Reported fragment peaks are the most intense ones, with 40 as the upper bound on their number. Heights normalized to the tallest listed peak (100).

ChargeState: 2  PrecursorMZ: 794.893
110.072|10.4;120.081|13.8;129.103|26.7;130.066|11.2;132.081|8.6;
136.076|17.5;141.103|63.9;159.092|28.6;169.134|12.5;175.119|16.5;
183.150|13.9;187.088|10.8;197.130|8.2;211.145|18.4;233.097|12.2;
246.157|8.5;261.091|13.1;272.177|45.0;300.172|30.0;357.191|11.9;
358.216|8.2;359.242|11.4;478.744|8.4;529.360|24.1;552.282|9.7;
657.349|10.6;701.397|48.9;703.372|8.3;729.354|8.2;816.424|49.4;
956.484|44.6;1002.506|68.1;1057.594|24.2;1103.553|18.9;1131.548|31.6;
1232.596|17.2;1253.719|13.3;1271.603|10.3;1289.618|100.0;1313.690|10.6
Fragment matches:
y1: 175.119
y2: 246.157
y3: 359.242
y7: 701.397
y8: 816.424
y9: 1002.506
y10: 1131.548
y11: 1232.596
y12: 1289.618
b2: 300.172
b3: 357.191
y12-H2O: 1271.603
y13-H2O++: 729.354
a2: 272.177
W immonium: 159.092
Best match: IWGTEWDGDAVLAR (confidence 0.99)
PTMs: none
Backbone bonds with an ion: 9 of 13
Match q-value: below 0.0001
From protein: CgeB family protein (DVU_1465, Q72C19)
Residues: 138-151
Protein's organism: Nitratidesulfovibrio vulgaris
Measured neutral mass: 1587.771 Da
Residues whose order the peaks leave open: I1-W2, G8-V11

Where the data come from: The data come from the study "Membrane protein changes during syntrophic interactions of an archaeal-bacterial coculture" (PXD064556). Species listed for the study: Nitratidesulfovibrio vulgaris str. Hildenborough and Methanococcus maripaludis S2. Conditions of this sample: material: whole cells; medium: CCMA medium, anaerobic, 37 °C; time: stationary phase. For digestion, trypsin was used. The spectra come from Orbitrap Exploris 480, and fragmentation was by HCD.